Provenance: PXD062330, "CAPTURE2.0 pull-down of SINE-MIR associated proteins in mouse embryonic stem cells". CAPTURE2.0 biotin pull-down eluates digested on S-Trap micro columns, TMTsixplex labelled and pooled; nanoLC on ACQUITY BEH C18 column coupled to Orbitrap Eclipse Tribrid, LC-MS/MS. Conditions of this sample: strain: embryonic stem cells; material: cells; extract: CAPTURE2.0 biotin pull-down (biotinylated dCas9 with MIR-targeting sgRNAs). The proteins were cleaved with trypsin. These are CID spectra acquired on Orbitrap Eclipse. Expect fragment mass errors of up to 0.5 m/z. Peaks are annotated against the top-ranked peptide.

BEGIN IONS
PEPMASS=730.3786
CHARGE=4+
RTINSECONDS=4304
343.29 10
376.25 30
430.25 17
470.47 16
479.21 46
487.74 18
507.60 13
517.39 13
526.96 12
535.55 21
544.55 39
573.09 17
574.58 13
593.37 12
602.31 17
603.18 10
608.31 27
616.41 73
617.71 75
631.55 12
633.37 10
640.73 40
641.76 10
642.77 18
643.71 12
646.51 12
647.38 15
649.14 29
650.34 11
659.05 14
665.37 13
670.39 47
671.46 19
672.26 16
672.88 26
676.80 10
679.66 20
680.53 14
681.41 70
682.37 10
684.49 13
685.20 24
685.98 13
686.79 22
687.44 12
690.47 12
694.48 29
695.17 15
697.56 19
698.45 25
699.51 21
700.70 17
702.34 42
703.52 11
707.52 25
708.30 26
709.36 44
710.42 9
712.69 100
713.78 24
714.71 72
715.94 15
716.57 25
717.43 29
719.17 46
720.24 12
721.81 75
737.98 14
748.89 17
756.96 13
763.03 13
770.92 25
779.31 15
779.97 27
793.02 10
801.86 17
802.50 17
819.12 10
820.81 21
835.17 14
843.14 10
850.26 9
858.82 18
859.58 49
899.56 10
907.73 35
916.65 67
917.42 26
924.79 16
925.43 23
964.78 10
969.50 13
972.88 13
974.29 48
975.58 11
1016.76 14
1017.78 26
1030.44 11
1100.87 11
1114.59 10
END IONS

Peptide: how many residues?
A total of 21 residues.

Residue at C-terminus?
Lysine, written K.

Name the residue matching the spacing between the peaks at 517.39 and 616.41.
The difference is 99.02, which corresponds to valine (V), residue mass 99.07.

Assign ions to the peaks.
376.25 = y1, 719.17 = y4, 479.21 = y6^2, 737.98 = y10^2, 916.65 = y13^2, 343.29 = b1, 430.25 = b2, 517.39 = b3, 616.41 = b4, 974.29 = b7, 659.05 = b10^2, 720.24 = y4+i

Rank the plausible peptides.
[TMT6plex]-LSSVNEDLDNQLQYLHTPDMK[TMT6plex]
Est. probability: 0.99

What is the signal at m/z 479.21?
m/z: 479.21 | Ion: y6^2 | Description: the last 6 residues (HTPDMK), charge 2+